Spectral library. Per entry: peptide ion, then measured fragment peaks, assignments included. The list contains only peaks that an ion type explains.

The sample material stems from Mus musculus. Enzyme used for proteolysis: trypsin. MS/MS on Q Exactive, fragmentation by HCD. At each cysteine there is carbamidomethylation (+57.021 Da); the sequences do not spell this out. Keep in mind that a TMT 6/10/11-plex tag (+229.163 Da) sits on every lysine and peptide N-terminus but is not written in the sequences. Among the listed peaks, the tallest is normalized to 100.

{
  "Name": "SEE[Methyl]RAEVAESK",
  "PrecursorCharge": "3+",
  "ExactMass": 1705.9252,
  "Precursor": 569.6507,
  "data": [[102.055,20,"imm E"],[112.087,6,"imm R-NH3"],[171.113,5,"VA internal"],[201.087,13,"AE internal"],[230.171,100,"intact tag"],[289.208,9,"a1+"],[317.203,21,"b1+"],[373.207,27,"b4++"],[376.276,30,"y1+"],[400.212,19,"b5-NH3++"],[418.251,17,"a2+"],[446.246,49,"b2+"],[463.308,67,"y2+"],[473.246,36,"b6++"],[522.781,7,"b7++"],[558.298,11,"b8++"],[563.647,6,"parent-H2O+++"],[574.341,9,"y3-H2O+"],[589.305,17,"b3+"],[592.352,28,"y3+"],[622.819,24,"b9++"],[631.352,31,"y9++"],[663.388,57,"y4+"],[666.333,6,"b10++"],[728.378,27,"b4-NH3+"],[762.456,19,"y5+"],[799.414,21,"b5-NH3+"],[891.499,7,"y6+"],[928.459,31,"b6-NH3+"],[962.536,15,"y7+"],[1027.528,5,"b7-NH3+"]]
}
Certainty: 85%

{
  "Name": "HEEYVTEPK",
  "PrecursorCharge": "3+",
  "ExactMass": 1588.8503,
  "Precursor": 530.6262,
  "data": [[102.056,16,"imm E"],[110.072,7,"imm H"],[136.076,57,"imm Y"],[183.113,3,"VT-H2O internal"],[201.124,2,"VT internal"],[203.103,7,"TE-CO internal"],[230.171,53,"intact tag"],[231.098,8,"TE internal"],[237.168,28,"y2++"],[248.640,14,"b2++"],[313.161,36,"b3++"],[339.234,7,"a1+"],[367.230,25,"b1+"],[376.276,54,"y1+"],[385.687,3,"b4-H2O++"],[394.692,19,"b4++"],[468.277,2,"a2+"],[473.329,100,"y2+"],[485.747,5,"b6-H2O++"],[496.272,26,"b2+"],[584.360,5,"y3-H2O+"],[597.321,9,"a3+"],[625.315,55,"b3+"],[703.417,9,"y4+"],[760.382,8,"a4+"],[788.378,23,"b4+"],[887.444,3,"b5+"]]
}
Certainty: 99%